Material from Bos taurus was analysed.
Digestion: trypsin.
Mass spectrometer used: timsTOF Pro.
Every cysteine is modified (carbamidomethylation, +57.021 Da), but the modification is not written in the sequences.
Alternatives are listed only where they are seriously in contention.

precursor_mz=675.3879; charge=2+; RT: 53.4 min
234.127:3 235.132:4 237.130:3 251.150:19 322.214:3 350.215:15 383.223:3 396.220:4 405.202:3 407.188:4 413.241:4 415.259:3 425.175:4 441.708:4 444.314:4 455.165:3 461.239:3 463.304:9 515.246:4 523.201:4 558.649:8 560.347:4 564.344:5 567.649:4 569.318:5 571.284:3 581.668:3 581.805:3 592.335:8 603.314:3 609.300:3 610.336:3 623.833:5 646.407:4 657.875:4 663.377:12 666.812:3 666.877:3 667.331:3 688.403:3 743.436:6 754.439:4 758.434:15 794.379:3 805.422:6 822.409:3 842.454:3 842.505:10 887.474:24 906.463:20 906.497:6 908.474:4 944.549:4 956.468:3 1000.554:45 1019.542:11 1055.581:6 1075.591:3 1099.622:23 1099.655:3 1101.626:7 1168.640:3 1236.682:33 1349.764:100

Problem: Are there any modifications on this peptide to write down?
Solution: No, there is none to report.

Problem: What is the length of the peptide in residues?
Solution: 12 residues in total.

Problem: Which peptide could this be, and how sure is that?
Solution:
1. LHVLEAQDLIAK (near certain)

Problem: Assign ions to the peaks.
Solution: HV internal (237.130), b(2) (251.150), b(3) (350.215), b(7)(2+) (396.220), y(4) (444.314), b(4) (463.304), a(5) (564.344), b(5) (592.335), y(11)-NH3(2+) (610.336), b(6) (663.377), p-NH3(2+) (666.877), y(7) (758.434), y(8) (887.474), b(8) (906.463), y(9) (1000.554), b(9) (1019.542), y(10) (1099.622), y(11) (1236.682), p (1349.764)